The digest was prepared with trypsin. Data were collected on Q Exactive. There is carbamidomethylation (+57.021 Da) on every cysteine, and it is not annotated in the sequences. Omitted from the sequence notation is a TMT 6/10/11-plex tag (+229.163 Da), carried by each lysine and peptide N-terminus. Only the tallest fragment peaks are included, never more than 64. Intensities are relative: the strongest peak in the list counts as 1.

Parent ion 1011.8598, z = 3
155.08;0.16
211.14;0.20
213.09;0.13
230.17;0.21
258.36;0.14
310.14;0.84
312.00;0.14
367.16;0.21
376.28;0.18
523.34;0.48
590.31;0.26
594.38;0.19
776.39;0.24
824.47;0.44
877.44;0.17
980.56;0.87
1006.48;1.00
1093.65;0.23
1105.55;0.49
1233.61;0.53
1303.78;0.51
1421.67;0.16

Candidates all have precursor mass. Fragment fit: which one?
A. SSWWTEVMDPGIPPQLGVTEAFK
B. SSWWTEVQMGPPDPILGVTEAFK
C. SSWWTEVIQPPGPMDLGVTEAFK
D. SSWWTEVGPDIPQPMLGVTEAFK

B fits best. The counts of b and y ions that match are 11 for A, 14 for B, 11 for C and 11 for D.

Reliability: 99%
Fragment matches:
internal-GP: 155.08
internal-PI: 211.14
internal-PD: 213.09
intact tag: 230.17
internal-PPD: 310.14
internal-GPPD: 367.16
y1: 376.28
y2: 523.34
b3: 590.31
y3: 594.38
b4: 776.39
y5: 824.47
b5: 877.44
y7: 980.56
b6: 1006.48
y8: 1093.65
b7: 1105.55
b8: 1233.61
y10: 1303.78
b10: 1421.67